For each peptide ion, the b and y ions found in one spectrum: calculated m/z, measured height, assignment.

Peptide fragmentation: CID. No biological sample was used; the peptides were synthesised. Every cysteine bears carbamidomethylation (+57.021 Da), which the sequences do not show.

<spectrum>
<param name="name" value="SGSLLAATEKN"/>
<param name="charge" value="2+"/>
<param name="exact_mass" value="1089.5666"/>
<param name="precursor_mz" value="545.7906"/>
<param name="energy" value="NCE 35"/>
<m_z>232.093 261.156 317.164 345.177 373.706 390.198 430.248 458.261 473.764 479.764 491.246 502.275 529.298 562.283 600.335 633.320 701.383 746.404 830.425 859.488 946.520 958.520</m_z>
<rel_int>5 8 4 8 3 12 26 38 7 35 31 9 30 41 25 77 13 40 29 7 3 100</rel_int>
<ion>"b3" "y2" "y6^2" "b4" "y7^2" "y3" "y8^2" "b5" "y9^2" "b10^2" "y4" "y10^2" "b6" "y5" "b7" "y6" "b8" "y7" "b9" "y8" "y9" "b10"</ion>
</spectrum>

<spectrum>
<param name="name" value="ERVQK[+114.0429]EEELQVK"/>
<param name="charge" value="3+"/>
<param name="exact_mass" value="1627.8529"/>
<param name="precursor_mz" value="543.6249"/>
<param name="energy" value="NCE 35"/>
<m_z>244.166 246.181 286.151 308.687 373.208 374.240 378.212 385.219 437.729 442.733 487.324 507.254 513.278 558.798 571.775 616.366 622.828 628.318 672.362 692.347 741.881 745.409 750.412 755.416 874.452 884.458 1116.589</m_z>
<rel_int>5 19 7 2 7 14 9 9 16 15 100 31 51 25 15 42 5 12 12 18 19 70 7 8 24 3 1</rel_int>
<ion>"y4^2" "y2" "b2" "y5^2" "y6^2" "y3" "b5^2" "b3" "y7^2" "b6^2" "y4" "b7^2" "b4" "y8^2" "b8^2" "y5" "y9^2" "b9^2" "y10^2" "b10^2" "b11^2" "y6" "y11^2" "b5" "y7" "b6" "y8"</ion>
</spectrum>

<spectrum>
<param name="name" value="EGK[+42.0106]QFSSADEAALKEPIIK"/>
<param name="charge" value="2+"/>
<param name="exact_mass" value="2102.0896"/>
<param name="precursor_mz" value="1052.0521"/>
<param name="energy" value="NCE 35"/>
<m_z>357.177 373.281 470.334 485.235 491.818 496.720 556.340 561.241 596.759 599.376 613.853 632.304 688.820 692.888 719.336 727.471 736.404 752.868 806.368 809.938 817.389 840.555 865.915 873.967 877.405 911.592 922.457 959.020 978.999 982.630 987.531 992.432 1111.672 1121.475 1192.512 1226.699 1263.549 1297.736 1376.633 1384.768 1471.800 1504.728 1618.869 1633.770 1730.823 1746.927 1843.907 1956.991</m_z>
<rel_int>14 1 84 4 2 1 4 3 5 38 53 11 4 8 6 55 6 10 6 15 4 55 10 16 10 40 15 25 18 48 77 28 100 11 9 54 18 36 23 55 87 13 50 53 3 14 16 3</rel_int>
<ion>"b3" "y3" "y4" "b4" "y9^2" "b9^2" "y10^2" "b10^2" "b11^2" "y5" "y11^2" "b5" "b13^2" "y13^2" "b6" "y6" "y14^2" "b14^2" "b7" "y15^2" "b15^2" "y7" "b16^2" "y16^2" "b8" "y8" "b17^2" "y17^2" "b18^2" "y9" "y18^2" "b9" "y10" "b10" "b11" "y11" "b12" "y12" "b13" "y13" "y14" "b14" "y15" "b15" "b16" "y16" "b17" "b18"</ion>
</spectrum>

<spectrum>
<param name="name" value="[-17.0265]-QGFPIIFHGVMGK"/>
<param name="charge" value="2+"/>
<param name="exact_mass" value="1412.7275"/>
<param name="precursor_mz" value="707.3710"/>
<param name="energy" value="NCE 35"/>
<m_z>204.134 335.175 413.182 434.243 444.742 491.265 501.284 526.266 540.287 549.810 623.344 628.324 634.318 639.350 651.855 775.392 786.419 888.476 923.477 980.499 1001.560 1079.567 1098.613 1210.608 1267.629</m_z>
<rel_int>2 13 28 3 5 25 2 52 2 75 9 42 2 20 1 100 4 98 13 4 11 19 5 16 6</rel_int>
<ion>"y2" "y3" "b4" "y4" "y8^2" "y5" "y9^2" "b5" "b10^2" "y10^2" "y11^2" "y6" "b12^2" "b6" "y12^2" "y7" "b7" "y8" "b8" "b9" "y9" "b10" "y10" "b11" "b12"</ion>
</spectrum>